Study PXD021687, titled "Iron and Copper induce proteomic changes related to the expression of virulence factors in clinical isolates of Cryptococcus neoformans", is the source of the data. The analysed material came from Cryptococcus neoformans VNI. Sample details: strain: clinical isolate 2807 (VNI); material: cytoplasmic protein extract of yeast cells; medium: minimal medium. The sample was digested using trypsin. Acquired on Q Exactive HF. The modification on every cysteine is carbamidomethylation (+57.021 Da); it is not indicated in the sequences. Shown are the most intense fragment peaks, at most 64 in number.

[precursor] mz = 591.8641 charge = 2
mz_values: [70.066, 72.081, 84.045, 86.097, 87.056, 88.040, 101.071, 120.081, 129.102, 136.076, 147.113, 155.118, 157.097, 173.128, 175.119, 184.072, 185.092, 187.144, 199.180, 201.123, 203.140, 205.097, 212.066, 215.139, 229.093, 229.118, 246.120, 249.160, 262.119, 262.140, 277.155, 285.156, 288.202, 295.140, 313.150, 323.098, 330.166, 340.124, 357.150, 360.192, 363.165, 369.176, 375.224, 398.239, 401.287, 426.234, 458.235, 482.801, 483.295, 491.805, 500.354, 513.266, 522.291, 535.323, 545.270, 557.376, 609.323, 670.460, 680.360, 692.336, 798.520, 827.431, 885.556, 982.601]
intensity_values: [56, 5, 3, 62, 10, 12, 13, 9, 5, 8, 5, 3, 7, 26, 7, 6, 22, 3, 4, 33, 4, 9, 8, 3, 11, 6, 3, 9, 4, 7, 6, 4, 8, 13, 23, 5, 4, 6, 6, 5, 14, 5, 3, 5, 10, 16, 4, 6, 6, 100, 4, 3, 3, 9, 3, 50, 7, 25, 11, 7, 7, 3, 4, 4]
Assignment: LSPSQIGVILR
Reliability: 99%
Not ruled out: nothing close
Formula: C53H95N15O15
Error: +0.4 ppm
From protein: Small subunit ribosomal protein S13e (CNAG_01153, J9VKK2)
Residues: 45-55
Precursor neutral mass: 1181.714 Da
Peptide ends: one end was not made by the enzyme
Residues whose order the peaks leave open: none
Peak labels:
y1 175.119
y2 288.202
y3 401.287
y4 500.354
y5 557.376
y6 670.460
y7 798.520
y8 885.556
y9 982.601
y9(2+) 491.805
y10(2+) 535.323
b2 201.123
b5 513.266
y9-H2O(2+) 482.801
y9-NH3(2+) 483.295
b6-NH3 609.323
a2 173.128
int GV-CO 129.102
int GV 157.097
int SP 185.092
int PSQ-H2O 295.140
int PSQ 313.150
int QIGV 398.239
int PSQI 426.234
imm P 70.066
imm V 72.081
imm Q-NH3 84.045
imm L/I 86.097
imm Q 101.071